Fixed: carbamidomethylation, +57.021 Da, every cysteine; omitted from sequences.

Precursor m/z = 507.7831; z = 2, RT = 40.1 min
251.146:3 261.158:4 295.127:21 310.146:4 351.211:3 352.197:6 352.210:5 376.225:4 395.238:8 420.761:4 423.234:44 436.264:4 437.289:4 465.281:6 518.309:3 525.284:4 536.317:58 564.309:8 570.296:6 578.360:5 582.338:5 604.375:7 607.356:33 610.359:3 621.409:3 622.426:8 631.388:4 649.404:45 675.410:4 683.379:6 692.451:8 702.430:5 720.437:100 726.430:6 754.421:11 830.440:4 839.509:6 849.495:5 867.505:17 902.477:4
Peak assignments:
mz,ion
295.127,y2
830.440,y7
423.234,b4
536.317,b5
649.404,b6
720.437,b7
867.505,b8
518.309,b5-18
631.388,b6-18
702.430,b7-18
849.495,b8-18
395.238,a4
621.409,a6
839.509,a8
352.197,internal THI
465.281,internal THIL
Potential peptides:
* LATHILAFE - 0.99
Formula: C48H75N11O13 | Calculated monoisotopic mass: 1013.5546 Da | Mass error: -2.9 ppm | Matched intensity: 69% | Cleavages seen: 6 of 8 | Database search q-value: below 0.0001 | Protein match: Energy-dependent translational throttle protein EttA (ettA, A0A0H3CA59) | Protein positions: 507-515

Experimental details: Organism(s): Caulobacter vibrioides NA1000. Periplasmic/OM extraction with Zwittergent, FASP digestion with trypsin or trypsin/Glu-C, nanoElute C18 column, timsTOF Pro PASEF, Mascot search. The sample: strain: NA1000; medium: PYE. Protease for the digest: trypsin. Tandem mass spectra were obtained on timsTOF Pro.